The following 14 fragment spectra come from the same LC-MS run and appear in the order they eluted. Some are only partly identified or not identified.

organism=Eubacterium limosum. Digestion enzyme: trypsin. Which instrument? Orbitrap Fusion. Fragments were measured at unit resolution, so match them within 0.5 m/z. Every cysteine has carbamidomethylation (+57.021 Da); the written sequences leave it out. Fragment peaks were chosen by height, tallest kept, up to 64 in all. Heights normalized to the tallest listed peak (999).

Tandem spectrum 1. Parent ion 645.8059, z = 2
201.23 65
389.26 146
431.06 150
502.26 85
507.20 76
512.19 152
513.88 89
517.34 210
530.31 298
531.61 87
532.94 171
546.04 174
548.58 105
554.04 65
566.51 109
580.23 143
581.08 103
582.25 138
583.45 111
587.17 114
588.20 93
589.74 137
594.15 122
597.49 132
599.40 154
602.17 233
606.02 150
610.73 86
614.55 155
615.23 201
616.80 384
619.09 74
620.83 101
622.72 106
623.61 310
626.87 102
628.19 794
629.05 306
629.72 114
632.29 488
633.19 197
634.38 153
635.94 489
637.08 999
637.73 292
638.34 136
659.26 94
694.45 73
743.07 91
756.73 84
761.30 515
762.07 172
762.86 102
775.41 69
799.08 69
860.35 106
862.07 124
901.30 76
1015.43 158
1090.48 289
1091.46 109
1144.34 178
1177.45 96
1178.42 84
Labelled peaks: y3 = 389.26 | y4 = 517.34 | y5 = 632.29 | y6 = 761.30 | y7 = 860.35 | y9 = 1090.48 | y10 = 1177.45 | b2 = 201.23 | b4 = 431.06 | b5 = 530.31 | b6 = 659.26 | b9 = 1015.43 | b10 = 1144.34 | y5-NH3 = 615.23 | b5-H2O = 512.19 | p-H2O++ = 637.08 | y5 isotope = 633.19 | y9 isotope = 1091.46 | y10 isotope = 1178.42
Best hit: LSDDVEN[Deamidated]QIEK - high
Precursor error: -1.1 ppm
Cleavages seen: 9 of 10

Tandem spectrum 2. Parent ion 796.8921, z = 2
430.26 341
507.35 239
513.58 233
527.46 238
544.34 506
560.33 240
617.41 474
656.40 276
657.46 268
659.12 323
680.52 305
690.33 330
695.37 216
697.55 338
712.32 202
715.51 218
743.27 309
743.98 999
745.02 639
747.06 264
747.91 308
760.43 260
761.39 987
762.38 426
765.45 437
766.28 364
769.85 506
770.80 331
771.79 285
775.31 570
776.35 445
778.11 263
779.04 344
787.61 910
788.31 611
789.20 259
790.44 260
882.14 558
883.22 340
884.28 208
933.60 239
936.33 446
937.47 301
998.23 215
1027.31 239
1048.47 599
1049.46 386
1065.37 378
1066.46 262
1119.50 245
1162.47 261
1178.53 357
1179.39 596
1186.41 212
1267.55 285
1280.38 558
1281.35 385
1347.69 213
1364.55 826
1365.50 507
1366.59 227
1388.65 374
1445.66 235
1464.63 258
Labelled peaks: y4 = 430.26 | y5 = 544.34 | y6 = 659.12 | y8 = 936.33 | y9 = 1065.37 | y10 = 1178.53 | y11 = 1364.55 | b4 = 527.46 | b5 = 656.40 | b8 = 1048.47 | b9 = 1162.47 | b11 = 1388.65 | b12 = 1445.66 | p-H2O++ = 787.61 | y8 isotope = 937.47 | b8 isotope = 1049.46 | y9 isotope = 1066.46 | y11 isotope = 1365.50
Best hit: KVWIENYDNPEGK via the M+1 peak - very high
Cleavages seen: 9 of 12

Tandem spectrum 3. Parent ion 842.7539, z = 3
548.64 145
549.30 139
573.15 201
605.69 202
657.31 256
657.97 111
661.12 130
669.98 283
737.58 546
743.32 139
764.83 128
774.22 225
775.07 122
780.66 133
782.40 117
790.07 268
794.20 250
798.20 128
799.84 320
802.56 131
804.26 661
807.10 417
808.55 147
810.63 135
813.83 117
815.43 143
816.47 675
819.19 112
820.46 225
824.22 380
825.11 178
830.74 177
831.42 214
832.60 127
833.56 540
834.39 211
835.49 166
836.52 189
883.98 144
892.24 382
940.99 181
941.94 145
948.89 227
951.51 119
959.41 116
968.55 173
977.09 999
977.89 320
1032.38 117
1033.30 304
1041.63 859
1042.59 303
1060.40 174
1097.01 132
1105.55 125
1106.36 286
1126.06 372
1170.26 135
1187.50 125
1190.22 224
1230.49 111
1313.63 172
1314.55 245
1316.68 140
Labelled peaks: y7 = 831.42 | y8 = 959.41 | y11++ = 669.98 | y15++ = 892.24 | y16++ = 948.89 | y17++ = 977.09 | y18++ = 1041.63 | y19++ = 1105.55 | y19+++ = 737.58 | y20++ = 1170.26 | y21+++ = 804.26 | b5 = 573.15 | b7 = 743.32 | b11 = 1187.50 | b12 = 1316.68 | b17++ = 940.99 | b20++ = 1126.06 | b21++ = 1190.22 | p-H2O+++ = 836.52 | y7 isotope = 832.60
Best hit: DAEKEGLISEDELHQGEKEIQK via the M+1 peak - very high
Cleavages seen: 14 of 21

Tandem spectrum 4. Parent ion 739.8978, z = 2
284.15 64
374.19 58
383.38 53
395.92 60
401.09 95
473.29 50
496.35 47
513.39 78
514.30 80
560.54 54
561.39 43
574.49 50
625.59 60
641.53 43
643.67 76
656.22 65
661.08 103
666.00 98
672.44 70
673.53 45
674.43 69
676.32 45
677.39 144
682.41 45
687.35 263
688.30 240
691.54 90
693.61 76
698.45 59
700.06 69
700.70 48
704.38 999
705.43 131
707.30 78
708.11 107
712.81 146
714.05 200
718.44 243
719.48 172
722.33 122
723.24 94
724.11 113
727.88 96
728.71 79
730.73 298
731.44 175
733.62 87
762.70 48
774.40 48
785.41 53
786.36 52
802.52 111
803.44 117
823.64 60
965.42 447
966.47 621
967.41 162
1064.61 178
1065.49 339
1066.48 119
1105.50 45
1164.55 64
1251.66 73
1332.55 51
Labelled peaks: y3 = 374.19 | y4 = 473.29 | y7 = 803.44 | y8 = 966.47 | y9 = 1065.49 | y10 = 1164.55 | y11 = 1251.66 | b5 = 513.39 | b6 = 676.32 | b10 = 1105.50 | b12 = 1332.55 | y7-H2O = 785.41 | b5-NH3 = 496.35 | b7-NH3 = 774.40 | p-H2O++ = 730.73 | y8 isotope = 967.41 | y9 isotope = 1066.48
Best hit: INSVVYN[Deamidated]NTVNIK - moderate; else IN[Deamidated]SVVYNNTVNIK - very low
Localization is not certain.

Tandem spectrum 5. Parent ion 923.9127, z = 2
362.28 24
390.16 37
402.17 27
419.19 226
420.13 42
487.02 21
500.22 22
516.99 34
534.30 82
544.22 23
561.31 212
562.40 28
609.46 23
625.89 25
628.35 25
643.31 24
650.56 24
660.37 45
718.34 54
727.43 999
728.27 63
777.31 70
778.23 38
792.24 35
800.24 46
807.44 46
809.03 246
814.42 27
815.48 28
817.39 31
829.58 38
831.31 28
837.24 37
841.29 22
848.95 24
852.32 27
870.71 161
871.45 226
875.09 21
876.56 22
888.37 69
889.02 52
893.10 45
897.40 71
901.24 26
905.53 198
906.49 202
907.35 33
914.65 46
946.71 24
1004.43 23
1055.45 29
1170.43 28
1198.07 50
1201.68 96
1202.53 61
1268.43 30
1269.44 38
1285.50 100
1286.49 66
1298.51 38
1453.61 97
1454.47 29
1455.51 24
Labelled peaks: y5 = 561.31 | y6 = 660.37 | y7 = 807.44 | y9 = 1055.45 | y11 = 1285.50 | y13 = 1453.61 | y13++ = 727.43 | y14++ = 809.03 | b7 = 792.24 | b11 = 1286.49 | b11-NH3 = 1269.44 | a5 = 534.30 | y5 isotope = 562.40
Best hit: ETYPAN[Deamidated]DTM[Oxidation]FVGETVR - very high
Precursor error: +0.9 ppm
Cleavages seen: 7 of 15

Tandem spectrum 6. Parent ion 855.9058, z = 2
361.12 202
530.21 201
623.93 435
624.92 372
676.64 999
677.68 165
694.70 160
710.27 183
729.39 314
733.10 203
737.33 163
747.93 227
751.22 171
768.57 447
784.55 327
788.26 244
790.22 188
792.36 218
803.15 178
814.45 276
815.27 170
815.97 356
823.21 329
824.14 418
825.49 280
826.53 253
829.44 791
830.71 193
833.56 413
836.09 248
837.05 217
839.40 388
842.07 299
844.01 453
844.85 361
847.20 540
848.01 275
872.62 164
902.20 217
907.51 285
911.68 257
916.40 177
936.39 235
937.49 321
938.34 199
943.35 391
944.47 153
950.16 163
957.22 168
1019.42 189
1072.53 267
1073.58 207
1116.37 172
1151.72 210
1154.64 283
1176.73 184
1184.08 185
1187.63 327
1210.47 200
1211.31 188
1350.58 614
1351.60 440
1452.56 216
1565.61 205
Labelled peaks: y5 = 530.21 | y8 = 872.62 | y9 = 943.35 | y10 = 1072.53 | y11 = 1187.63 | y12 = 1350.58 | b3 = 361.12 | b6 = 768.57 | b7 = 839.40 | b6-NH3 = 751.22 | b8-NH3 = 936.39 | p-H2O++ = 847.20 | y9 isotope = 944.47 | y10 isotope = 1073.58 | y12 isotope = 1351.60
Best hit: M[Oxidation]NVYDEANN[Deamidated]LAQALK - very low; else M[Oxidation]NVYDEAN[Deamidated]NLAQALK - very low
Localization is not certain.

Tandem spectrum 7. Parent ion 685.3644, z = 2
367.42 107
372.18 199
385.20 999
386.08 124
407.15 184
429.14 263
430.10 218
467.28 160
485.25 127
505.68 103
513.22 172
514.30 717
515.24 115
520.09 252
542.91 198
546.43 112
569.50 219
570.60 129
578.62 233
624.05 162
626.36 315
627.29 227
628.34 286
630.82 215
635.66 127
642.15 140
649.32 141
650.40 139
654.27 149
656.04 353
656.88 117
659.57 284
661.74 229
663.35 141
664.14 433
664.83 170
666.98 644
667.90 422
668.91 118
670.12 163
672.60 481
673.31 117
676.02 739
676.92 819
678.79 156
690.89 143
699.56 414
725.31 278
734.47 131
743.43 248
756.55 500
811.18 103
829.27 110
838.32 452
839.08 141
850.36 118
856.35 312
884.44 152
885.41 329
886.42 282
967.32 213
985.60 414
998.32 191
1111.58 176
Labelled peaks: y3 = 385.20 | y4 = 514.30 | y6 = 756.55 | y7 = 885.41 | y9 = 1111.58 | b3 = 372.18 | b4 = 485.25 | b6 = 743.43 | b7 = 856.35 | b8 = 985.60 | b4-H2O = 467.28 | b6-H2O = 725.31 | p-H2O++ = 676.02 | y3 isotope = 386.08 | y4 isotope = 515.24
Best hit: EELLEEIQ[Deamidated]PLR - very high
Precursor error: +0.4 ppm
Cleavages seen: 7 of 10

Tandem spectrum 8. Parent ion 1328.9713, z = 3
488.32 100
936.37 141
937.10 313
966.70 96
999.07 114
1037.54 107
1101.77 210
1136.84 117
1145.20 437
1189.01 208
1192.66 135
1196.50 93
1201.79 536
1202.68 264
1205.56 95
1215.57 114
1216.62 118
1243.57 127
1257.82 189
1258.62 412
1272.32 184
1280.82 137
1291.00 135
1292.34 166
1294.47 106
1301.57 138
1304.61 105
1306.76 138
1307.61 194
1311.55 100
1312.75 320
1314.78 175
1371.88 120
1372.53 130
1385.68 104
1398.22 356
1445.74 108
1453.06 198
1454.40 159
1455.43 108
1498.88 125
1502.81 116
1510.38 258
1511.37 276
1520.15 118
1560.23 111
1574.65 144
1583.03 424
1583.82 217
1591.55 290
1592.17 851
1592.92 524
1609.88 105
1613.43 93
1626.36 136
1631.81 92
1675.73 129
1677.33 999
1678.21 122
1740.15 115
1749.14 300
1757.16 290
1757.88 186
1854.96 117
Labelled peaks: y4 = 488.32 | y11 = 1215.57 | y14 = 1609.88 | y19++ = 1101.77 | y20++ = 1145.20 | y21++ = 1201.79 | y22++ = 1258.62 | y23++ = 1314.78 | y24++ = 1371.88 | y25++ = 1453.06 | y27++ = 1592.17 | y29++ = 1677.33 | y30++ = 1757.16 | b11 = 1243.57 | b21++ = 1189.01 | b24++ = 1385.68 | b31++ = 1749.14 | y16-NH3 = 1854.96 | y21-H2O++ = 1192.66 | b23-H2O++ = 1312.75
Best hit: GAEDVCGIYN[Deamidated]YNIILSNTDFDHEKEQNSLGVLVEK - moderate; else GAEDVCGIYNYN[Deamidated]IILSNTDFDHEKEQNSLGVLVEK - very low
Localization is not certain.

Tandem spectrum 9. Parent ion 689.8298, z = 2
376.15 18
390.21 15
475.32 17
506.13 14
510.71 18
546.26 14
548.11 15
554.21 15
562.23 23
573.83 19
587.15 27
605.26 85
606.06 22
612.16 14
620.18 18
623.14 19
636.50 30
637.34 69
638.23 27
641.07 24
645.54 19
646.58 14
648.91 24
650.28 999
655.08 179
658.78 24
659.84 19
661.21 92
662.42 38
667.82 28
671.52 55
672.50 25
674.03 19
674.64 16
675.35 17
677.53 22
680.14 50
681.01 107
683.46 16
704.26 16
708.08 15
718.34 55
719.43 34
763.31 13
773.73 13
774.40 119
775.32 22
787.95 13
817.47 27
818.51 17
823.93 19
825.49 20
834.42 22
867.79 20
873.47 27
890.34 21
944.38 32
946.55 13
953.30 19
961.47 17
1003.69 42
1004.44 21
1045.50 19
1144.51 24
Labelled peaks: y6 = 661.21 | y7 = 774.40 | y8 = 873.47 | y9 = 944.38 | b6 = 605.26 | b7 = 718.34 | y11-H2O = 1144.51 | b6-H2O = 587.15 | p-H2O++ = 681.01 | b6 isotope = 606.06 | y7 isotope = 775.32
Best hit: SEFAAVIDAVNNQ[Deamidated] - low; else SEFAAVIDAVN[Deamidated]NQ - very low; else SEFAAVIDAVNN[Deamidated]Q - very low
Localization is not certain.

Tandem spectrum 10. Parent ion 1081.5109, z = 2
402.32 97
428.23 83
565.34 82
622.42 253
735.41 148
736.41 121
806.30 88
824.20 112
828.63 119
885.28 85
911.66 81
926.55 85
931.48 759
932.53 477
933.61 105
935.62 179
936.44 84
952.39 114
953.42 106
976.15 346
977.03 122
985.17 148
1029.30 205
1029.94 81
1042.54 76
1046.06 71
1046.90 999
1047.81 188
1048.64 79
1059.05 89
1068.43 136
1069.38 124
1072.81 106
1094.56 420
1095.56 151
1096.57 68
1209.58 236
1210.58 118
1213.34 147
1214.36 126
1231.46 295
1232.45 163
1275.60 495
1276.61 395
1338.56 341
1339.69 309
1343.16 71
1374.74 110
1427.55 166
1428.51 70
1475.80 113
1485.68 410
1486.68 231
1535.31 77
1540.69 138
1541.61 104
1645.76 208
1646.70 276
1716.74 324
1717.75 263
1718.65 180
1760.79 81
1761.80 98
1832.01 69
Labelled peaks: y4 = 402.32 | y5 = 565.34 | y6 = 622.42 | y7 = 735.41 | y9 = 931.48 | y10 = 1094.56 | y11 = 1209.58 | y12 = 1338.56 | y13 = 1485.68 | y14 = 1645.76 | y15 = 1716.74 | y17++ = 952.39 | b8 = 824.20 | b10 = 1068.43 | b11 = 1231.46 | b13 = 1427.55 | b14 = 1540.69 | b16 = 1760.79 | b5-H2O = 428.23 | b8-H2O = 806.30 | b11-H2O = 1213.34 | y9 isotope = 932.53 | y10 isotope = 1095.56 | y11 isotope = 1210.58 | b11 isotope = 1232.45 | y12 isotope = 1339.69 | b13 isotope = 1428.51 | y13 isotope = 1486.68 | b14 isotope = 1541.61 | y15 isotope = 1717.75 | b16 isotope = 1761.80
Best hit: SGN[Deamidated]SVACFEDYPVLGYAIAK - high
Precursor error: +1.6 ppm
Cleavages seen: 12 of 19

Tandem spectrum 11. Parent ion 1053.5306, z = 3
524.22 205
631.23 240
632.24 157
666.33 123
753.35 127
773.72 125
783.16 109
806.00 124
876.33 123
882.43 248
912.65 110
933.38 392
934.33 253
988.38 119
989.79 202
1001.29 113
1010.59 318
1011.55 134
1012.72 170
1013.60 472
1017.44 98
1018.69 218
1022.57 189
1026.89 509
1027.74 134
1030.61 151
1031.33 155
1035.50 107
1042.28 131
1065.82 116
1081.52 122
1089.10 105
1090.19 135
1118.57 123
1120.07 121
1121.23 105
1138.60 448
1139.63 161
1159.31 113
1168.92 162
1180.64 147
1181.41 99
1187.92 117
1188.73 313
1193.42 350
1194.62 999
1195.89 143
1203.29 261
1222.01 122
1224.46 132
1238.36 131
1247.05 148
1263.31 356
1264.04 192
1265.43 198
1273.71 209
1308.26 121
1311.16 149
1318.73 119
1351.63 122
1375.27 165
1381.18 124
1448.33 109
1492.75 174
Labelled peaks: y4 = 524.22 | y6 = 666.33 | y7 = 753.35 | y8 = 882.43 | y10 = 1081.52 | y11 = 1180.64 | y17++ = 876.33 | y24++ = 1224.46 | y27++ = 1381.18 | b19++ = 933.38 | b20++ = 989.79 | b24++ = 1203.29 | b28++ = 1375.27 | b10-NH3 = 1022.57 | b22-H2O++ = 1065.82 | y9 or y20++ = 1010.59 | b11 or b23++ = 1138.60
Best hit: LLGLPESTNNVPDGAIESGIVAQESAADYAR via the M+1 peak - high
Cleavages seen: 11 of 30

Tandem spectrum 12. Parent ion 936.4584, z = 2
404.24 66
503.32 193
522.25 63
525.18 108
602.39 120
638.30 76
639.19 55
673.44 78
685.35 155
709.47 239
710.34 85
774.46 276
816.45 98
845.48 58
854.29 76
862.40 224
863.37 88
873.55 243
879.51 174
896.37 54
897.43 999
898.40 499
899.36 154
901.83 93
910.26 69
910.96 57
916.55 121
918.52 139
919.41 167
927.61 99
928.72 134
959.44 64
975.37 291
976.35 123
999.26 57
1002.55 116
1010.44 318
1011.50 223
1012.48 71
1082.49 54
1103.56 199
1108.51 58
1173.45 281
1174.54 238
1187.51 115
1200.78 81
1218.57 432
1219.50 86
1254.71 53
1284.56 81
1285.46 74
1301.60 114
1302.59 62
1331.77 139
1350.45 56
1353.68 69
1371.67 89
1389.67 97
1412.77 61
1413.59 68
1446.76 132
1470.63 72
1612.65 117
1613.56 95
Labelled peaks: y4 = 522.25 | y5 = 685.35 | y7 = 897.43 | y8 = 1010.44 | y9 = 1173.45 | b7 = 862.40 | b8 = 975.37 | b10 = 1187.51 | b11 = 1350.45 | b13 = 1612.65 | y10-H2O = 1284.56 | y11-H2O = 1412.77 | y11-NH3 = 1413.59 | p-H2O++ = 927.61 | b7 isotope = 863.37 | y7 isotope = 898.40 | b8 isotope = 976.35 | y8 isotope = 1011.50 | y9 isotope = 1174.54 | y10-H2O isotope = 1285.46 | b13 isotope = 1613.56
Best hit: INDVQQ[Deamidated]YLPDYFDIK - low; else INDVQ[Deamidated]QYLPDYFDIK - very low; else IN[Deamidated]DVQQYLPDYFDIK - very low
Localization is not certain.

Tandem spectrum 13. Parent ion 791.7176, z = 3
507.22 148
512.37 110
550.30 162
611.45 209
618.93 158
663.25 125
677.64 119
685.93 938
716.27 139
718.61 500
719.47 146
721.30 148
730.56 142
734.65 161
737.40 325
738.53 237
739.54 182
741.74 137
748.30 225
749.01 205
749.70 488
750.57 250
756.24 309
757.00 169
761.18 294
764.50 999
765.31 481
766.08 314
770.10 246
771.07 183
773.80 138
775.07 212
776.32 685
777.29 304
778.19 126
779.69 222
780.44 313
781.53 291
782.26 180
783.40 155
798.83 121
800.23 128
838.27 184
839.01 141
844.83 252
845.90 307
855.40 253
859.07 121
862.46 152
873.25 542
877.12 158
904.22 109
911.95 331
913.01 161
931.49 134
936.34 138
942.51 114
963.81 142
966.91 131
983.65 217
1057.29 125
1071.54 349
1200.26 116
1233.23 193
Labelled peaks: y4 = 507.22 | y11++ = 618.93 | y15++ = 798.83 | y16++ = 855.40 | y17++ = 911.95 | b5 = 550.30 | b6 = 663.25 | b7 = 776.32 | b17++ = 877.12 | y14++ or a7 = 748.30 | b7 isotope = 777.29
Best hit: ADEAYLITGTTGPVEAYLNMDK via the M+1 peak - high
Cleavages seen: 6 of 21

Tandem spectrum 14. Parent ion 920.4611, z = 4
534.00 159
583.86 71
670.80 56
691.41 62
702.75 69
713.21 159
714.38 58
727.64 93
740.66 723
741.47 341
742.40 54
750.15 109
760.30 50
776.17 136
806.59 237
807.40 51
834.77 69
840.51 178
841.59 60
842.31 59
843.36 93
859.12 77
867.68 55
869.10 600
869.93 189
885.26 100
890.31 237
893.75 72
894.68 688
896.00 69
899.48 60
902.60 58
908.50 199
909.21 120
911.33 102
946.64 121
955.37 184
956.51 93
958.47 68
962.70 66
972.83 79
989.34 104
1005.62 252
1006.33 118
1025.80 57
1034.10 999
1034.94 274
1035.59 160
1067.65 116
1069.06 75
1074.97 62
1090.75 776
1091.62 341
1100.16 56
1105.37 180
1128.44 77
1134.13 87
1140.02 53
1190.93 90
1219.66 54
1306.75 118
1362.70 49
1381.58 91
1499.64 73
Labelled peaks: y7 = 840.51 | y9++ = 534.00 | y13++ = 740.66 | y14++ = 776.17 | y16++ = 869.10 | y18++ = 1005.62 | y18+++ = 670.80 | y19++ = 1034.10 | y20++ = 1090.75 | y20+++ = 727.64 | y21++ = 1140.02 | y22++ = 1190.93 | y23+++ = 843.36 | y25+++ = 908.50 | y27+++ = 989.34 | y30+++ = 1074.97 | b6 = 713.21 | b7 = 842.31 | b8 = 955.37 | b14++ = 806.59 | b20++ = 1100.16 | b21++ = 1128.44 | b24++ = 1306.75 | b12-H2O = 1381.58 | b6 isotope = 714.38 | y7 isotope = 841.59 | b8 isotope = 956.51
Best hit: YYETGVELPVFTVIGCIGEAGEQVPEHQTVSLR via the M+1 peak - high
Cleavages seen: 16 of 32